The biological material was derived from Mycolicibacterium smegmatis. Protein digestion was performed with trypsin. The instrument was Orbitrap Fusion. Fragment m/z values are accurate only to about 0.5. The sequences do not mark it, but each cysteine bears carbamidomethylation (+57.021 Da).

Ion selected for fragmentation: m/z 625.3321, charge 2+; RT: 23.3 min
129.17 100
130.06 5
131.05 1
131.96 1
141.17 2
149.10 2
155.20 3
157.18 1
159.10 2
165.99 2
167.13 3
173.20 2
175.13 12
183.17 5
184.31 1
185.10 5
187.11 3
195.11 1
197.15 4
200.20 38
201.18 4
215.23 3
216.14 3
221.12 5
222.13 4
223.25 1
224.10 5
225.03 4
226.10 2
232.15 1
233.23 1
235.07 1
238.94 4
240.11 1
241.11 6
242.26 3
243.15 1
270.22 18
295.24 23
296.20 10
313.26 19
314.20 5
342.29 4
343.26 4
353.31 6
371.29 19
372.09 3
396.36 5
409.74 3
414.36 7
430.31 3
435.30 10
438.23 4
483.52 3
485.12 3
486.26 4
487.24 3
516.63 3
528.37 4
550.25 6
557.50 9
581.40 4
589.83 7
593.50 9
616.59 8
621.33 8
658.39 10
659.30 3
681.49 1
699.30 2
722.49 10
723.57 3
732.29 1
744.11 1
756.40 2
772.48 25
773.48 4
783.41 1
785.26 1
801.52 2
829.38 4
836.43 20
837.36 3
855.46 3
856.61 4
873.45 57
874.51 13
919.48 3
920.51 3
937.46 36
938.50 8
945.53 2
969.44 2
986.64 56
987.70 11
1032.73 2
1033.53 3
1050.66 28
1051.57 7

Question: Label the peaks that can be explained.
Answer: y1 = 175.13, b2-NH3 = 183.17, b2 = 200.20, y2-H2O = 270.22, b3-H2O = 295.24, b3 = 313.26, b4-H2O = 396.36, b4 = 414.36, y3 = 435.30, b5 = 528.37, y4 = 550.25, y10 2+ = 589.83, y5 = 621.33, y6 = 722.49, y6 13C = 723.57, y7 = 836.43, y7 13C = 837.36, y8-H2O = 919.48, y8-NH3 = 920.51, y8 = 937.46, y8 13C = 938.50, y9-NH3 = 1033.53, y9 = 1050.66, y9 13C = 1051.57

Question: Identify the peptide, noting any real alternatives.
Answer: AKLTNTADM(+15.99)IR - 0.99

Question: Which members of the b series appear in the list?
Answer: b2, b3, b4 and b5.

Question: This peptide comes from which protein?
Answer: Ribonucleoside-diphosphate reductase subunit beta (nrdF2, I7FIW0), residues 181 to 191.